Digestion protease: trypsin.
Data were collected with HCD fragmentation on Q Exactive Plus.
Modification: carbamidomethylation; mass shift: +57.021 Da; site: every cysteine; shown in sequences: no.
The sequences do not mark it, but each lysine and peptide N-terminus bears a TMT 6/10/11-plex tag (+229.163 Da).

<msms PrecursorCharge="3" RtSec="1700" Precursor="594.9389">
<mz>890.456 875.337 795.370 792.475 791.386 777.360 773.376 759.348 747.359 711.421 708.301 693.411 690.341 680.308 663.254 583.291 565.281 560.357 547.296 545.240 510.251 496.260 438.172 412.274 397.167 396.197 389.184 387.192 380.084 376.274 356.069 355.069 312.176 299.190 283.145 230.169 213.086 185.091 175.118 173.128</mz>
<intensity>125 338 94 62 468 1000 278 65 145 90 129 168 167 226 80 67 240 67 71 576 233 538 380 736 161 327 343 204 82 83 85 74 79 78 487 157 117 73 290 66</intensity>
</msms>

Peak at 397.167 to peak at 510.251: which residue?
The distance between the peaks is 113.084, which fits the residue mass of leucine or isoleucine (L/I), 113.084.

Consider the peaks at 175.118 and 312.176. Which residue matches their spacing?
Subtraction gives 137.058, which matches the residue mass of histidine (H) (137.059).

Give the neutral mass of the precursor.
1781.795 Da, obtained as 3 × (m/z − 1.00728).

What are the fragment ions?
  175.118 y1 +R
  312.176 y2 +H
  496.260 y4 +PS
  663.254 y5 +S(+79.97)
  875.337 y7 +PD
  438.172 y7^2
  397.167 b1 +S(+79.97)
  510.251 b2 +L
  565.281 y5-H3PO4
  283.145 y5-H3PO4^2
  680.308 y6-H3PO4
  777.360 y7-H3PO4
  389.184 y7-H3PO4^2
  412.274 b2-H3PO4
  690.341 b4-H2O
  711.421 b5-H3PO4
  791.386 b5-H2O
  890.456 b6-H2O
  185.091 PS internal
  213.086 PD internal
  380.084 PDS(+79.97) internal
  230.169 whole tag

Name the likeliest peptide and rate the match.
S(+79.97)LPTTVPDS(+79.97)PSHR (0.99)

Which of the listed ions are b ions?
b1 and b2.

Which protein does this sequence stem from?
La-related protein 1 isoform X1 (larp1, A0A8M9P457), residues 670 to 682.

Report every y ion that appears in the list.
y1, y2, y4, y5 and y7.

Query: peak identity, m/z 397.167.
At m/z 397.167: b1, corresponding to the first residue (S), charge 1+.